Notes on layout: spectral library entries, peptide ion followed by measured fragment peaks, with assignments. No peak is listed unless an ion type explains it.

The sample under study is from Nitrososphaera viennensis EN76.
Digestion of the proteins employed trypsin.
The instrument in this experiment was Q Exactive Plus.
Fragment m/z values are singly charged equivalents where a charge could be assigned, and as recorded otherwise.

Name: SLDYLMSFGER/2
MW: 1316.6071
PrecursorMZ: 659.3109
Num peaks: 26
120.0812 4 immonium F
136.0758 16 immonium Y
159.0770 3 internal-GE-CO
173.1285 100 a2
175.1192 12 y1
187.0715 4 internal-GE
201.1234 37 b2
205.0975 6 internal-FG
229.1187 1 internal-LD
249.1609 2 internal-YL-CO
251.1031 13 internal-DY-CO
277.1550 3 internal-YL
279.0971 11 internal-DY
316.1504 46 b3
361.1825 8 y3
392.1807 4 internal-LDY
451.2191 8 a4
461.2033 4 b4-H2O
479.2140 5 b4
508.2530 5 y4
595.2836 32 y5
708.3105 1 y6-H2O
726.3239 62 y6
839.4078 38 y7
1002.4720 30 y8
1117.4985 45 y9
ID confidence: almost certain, 99%

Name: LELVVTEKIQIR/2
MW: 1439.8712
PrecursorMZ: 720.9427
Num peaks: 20
175.1192 22 y1
185.1649 5 internal-LV-CO
213.1601 8 internal-LV
215.1392 23 a2
243.1336 100 b2
342.2006 8 internal-ELV
356.2179 72 b3
416.2592 14 y3
427.2924 7 a4
444.2627 4 y7²⁺
455.2864 11 b4
493.8032 8 y8²⁺
529.3491 15 y4
599.8779 17 y10²⁺
657.4327 9 y5
786.4780 8 y6
887.5337 69 y7
986.5966 70 y8
1085.6633 25 y9
1198.7468 10 y10
ID confidence: almost certain, 99%

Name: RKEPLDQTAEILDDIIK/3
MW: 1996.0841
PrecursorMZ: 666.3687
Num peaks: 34
145.0970 5 internal-TA-CO
147.1129 38 y1
155.0818 6 internal-TA-H2O
173.0924 17 internal-TA
229.1174 9 internal-LD
244.0929 10 internal-DQ
260.1982 43 y2
285.2032 6 b2
314.1715 4 internal-AEI
326.1718 25 internal-PLD
342.2023 9 internal-ILD
344.1455 28 internal-LDD
361.2033 5 b6-H2O²⁺
370.2097 27 b6²⁺
396.2328 4 b3-H2O
414.2441 22 b3
457.2315 28 internal-ILDD
475.7554 9 b8-H2O²⁺
476.2532 12 b8-NH3²⁺
488.3067 28 y4
511.2728 10 b9-H2O²⁺
520.2796 8 b9²⁺
603.3359 52 y5
624.3824 31 b5
641.3394 10 b11²⁺
716.4179 100 y6
739.4091 62 b6
829.4984 65 y7
940.5252 11 y8-H2O
958.5411 91 y8
1029.5823 94 y9
1039.5616 7 b9
1130.6300 33 y10
1168.5924 27 b10
ID confidence: almost certain, 99%